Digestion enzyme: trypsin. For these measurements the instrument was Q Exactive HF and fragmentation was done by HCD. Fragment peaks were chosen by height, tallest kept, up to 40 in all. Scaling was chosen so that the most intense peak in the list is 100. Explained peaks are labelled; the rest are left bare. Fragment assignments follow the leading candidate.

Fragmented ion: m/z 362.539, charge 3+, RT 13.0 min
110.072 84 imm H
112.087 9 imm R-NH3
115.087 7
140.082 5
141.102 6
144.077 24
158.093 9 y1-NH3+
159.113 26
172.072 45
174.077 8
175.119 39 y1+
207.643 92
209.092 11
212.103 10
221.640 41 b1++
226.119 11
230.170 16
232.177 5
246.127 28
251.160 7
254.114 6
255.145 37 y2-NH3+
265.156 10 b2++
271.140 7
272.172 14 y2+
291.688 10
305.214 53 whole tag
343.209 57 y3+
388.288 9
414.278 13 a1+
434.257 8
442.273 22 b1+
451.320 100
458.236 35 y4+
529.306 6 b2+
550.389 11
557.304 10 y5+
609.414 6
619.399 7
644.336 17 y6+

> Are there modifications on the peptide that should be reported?
Yes, it has a TMTpro tag on the N-terminus.

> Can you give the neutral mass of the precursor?
M = (m/z − 1.00728) × 3 = 1084.595 Da.

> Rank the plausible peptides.
(+304.21)-HSVDAPR
Confidence: 99%

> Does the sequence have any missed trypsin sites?
No, none.

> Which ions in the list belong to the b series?
b1 and b2.

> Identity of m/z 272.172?
m/z 272.172 represents y2+, namely the last 2 residues (PR), charge 1+.